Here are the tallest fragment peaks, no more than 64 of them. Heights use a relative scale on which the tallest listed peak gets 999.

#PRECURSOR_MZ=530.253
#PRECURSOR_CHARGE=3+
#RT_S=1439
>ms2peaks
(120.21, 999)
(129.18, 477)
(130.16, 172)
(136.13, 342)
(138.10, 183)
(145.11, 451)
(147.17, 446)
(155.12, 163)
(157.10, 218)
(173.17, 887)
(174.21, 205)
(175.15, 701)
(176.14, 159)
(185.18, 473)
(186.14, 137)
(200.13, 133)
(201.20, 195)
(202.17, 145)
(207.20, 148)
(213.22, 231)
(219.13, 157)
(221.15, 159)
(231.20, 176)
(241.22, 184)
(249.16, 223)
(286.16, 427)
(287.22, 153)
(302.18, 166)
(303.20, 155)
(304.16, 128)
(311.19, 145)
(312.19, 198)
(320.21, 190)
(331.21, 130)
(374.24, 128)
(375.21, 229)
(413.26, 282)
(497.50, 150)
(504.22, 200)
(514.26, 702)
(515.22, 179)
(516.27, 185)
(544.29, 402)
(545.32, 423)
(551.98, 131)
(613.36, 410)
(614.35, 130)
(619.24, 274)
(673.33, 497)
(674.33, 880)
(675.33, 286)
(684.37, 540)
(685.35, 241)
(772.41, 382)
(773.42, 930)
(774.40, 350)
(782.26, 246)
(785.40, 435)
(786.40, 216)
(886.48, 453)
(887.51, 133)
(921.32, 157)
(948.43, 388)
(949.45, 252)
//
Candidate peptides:
1. SSFTAM[Oxidation]YTAVTTHR | 99%
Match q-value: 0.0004; Source protein: Glutathione reductase (gor, P06715); Neutral mass: 1587.737 Da
Explained peaks: [(175.15, "y1"), (312.19, "y2"), (413.26, "y3"), (207.20, "y3^2"), (514.26, "y4"), (613.36, "y5"), (684.37, "y6"), (785.40, "y7"), (948.43, "y8"), (147.17, "a2"), (157.10, "b2-H2O or y1-H2O"), (120.21, "imm. F"), (136.13, "imm. Y"), (515.22, "y4 isotope"), (614.35, "y5 isotope"), (685.35, "y6 isotope"), (786.40, "y7 isotope"), (949.45, "y8 isotope")]

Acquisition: Sample: Escherichia coli. Clinical Escherichia coli and Klebsiella pneumoniae isolates were profiled by whole genome sequencing, broth microdilution susceptibility testing and shotgun proteomics to see which antimicrobial resistance proteins can be detected by LC-MS/MS and explain resistance to beta-lactams, aminoglycosides and fluoroquinolones. Protein abundances, including porins, were compared between resistant and susceptible isolates. Peptides were produced with trypsin as the protease. Measured on Orbitrap Fusion Lumos (HCD). Fragments were measured at unit resolution, so match them within 0.5 m/z.